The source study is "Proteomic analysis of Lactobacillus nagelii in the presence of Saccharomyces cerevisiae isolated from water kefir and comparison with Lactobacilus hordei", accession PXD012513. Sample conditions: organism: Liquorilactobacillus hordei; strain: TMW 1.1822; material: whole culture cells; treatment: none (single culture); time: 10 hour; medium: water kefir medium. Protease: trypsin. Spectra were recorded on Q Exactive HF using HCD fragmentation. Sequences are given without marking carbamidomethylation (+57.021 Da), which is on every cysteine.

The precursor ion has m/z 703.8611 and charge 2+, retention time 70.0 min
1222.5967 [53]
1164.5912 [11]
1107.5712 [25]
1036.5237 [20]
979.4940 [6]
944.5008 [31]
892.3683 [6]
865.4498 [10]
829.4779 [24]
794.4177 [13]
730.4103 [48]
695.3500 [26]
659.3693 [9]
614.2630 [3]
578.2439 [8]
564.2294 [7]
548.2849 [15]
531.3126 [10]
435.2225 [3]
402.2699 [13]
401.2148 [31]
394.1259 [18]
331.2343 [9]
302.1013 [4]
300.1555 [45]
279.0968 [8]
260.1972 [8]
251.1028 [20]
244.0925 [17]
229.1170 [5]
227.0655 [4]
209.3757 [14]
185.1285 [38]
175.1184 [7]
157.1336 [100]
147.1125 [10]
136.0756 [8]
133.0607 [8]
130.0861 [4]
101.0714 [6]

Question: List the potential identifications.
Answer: AIDYDVAQEAALK
Conf.: firm
Competing matches: nothing close

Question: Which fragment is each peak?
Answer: imm(Q) (101.07), y1-NH3 (130.09), imm(Y) (136.08), y1 (147.11), a2 (157.13), b2 (185.13), internal ID (229.12), internal DY-CO (251.10), y2 (260.20), internal DY (279.10), b3 (300.16), y3 (331.23), internal DYD (394.13), y4 (402.27), y5 (531.31), b5 (578.24), y6 (659.37), p-NH3^2+ (695.35), y7 (730.41), y8 (829.48), y9 (944.50), y10 (1107.57), y11 (1222.60)
Likely interfering peptide: DQQGNAVFFPER (2+, m/z 704.34): y1 (175.12), b2 (244.09), y3 (401.21), y4 (548.28), y6 (794.42), y8 (979.49), y9 (1036.52)